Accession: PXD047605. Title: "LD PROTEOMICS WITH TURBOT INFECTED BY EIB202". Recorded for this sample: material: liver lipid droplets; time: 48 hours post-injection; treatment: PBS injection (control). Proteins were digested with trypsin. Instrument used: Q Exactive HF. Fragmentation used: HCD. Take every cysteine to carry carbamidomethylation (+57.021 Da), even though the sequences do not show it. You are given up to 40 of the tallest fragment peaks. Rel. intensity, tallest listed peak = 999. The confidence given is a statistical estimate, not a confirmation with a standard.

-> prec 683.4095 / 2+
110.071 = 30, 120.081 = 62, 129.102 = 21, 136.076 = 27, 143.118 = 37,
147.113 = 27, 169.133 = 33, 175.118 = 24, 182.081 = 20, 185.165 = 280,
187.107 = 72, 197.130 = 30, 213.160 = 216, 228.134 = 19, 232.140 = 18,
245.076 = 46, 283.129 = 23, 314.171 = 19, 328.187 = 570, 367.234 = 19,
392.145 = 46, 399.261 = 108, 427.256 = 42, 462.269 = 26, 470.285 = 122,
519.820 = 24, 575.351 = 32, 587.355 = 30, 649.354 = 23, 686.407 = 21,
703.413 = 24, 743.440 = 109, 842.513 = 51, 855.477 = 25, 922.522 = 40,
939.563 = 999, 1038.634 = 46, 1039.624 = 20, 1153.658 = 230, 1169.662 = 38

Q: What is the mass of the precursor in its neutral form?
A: Computed: 1364.804 Da. Method: (m/z − 1.00728) × 2.

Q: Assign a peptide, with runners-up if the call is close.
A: IVDVPVGVELLGR (99%)

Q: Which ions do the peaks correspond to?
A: [(175.118, "y1 +R"), (232.140, "y2 +G"), (587.355, "y5 +ELL"), (743.440, "y7 +GV"), (842.513, "y8 +V"), (939.563, "y9 +P"), (470.285, "y9++"), (1038.634, "y10 +V"), (519.820, "y10++"), (1153.658, "y11 +D"), (213.160, "b2 +IV"), (328.187, "b3 +D"), (427.256, "b4 +V"), (185.165, "a2"), (399.261, "a4"), (169.133, "VP-CO internal"), (197.130, "VP internal"), (314.171, "VDV internal")]

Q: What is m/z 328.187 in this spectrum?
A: m/z 328.187 = b3; the first 3 residues (IVD), charge 1+.

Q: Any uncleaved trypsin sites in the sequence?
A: Zero.

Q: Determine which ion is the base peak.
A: Ion y9 is the peak at m/z 939.563: the last 9 residues (PVGVELLGR), charge 1+.

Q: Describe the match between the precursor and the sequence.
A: Calculated m/z 683.4087 implies an error of +1.2 ppm.